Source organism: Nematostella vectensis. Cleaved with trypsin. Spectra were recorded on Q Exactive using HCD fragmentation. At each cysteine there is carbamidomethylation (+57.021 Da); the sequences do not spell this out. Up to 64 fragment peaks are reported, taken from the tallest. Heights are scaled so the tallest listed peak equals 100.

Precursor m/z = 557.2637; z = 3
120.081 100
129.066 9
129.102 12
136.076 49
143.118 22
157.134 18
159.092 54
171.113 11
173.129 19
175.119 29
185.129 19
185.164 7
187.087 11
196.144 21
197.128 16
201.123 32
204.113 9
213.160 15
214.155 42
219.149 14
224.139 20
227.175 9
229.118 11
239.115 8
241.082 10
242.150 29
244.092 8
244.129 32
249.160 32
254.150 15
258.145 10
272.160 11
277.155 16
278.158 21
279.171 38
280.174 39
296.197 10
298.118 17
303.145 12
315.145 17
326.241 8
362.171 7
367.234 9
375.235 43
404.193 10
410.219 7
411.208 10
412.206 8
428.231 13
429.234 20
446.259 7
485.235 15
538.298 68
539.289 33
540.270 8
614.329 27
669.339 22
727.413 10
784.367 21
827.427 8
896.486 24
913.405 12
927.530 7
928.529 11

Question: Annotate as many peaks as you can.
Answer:
175.119: y1 +R
375.235: y3 +SL
538.298: y4 +Y
669.339: y5 +M
784.367: y6 +D
913.405: y7 +E
201.123: b2 +LS
429.234: b4 +LD
296.197: b3-H2O
540.270: b5-NH3
173.129: a2
136.076: imm. Y

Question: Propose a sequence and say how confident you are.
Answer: LSLDQAEEDMYSLR
ID confidence: 99%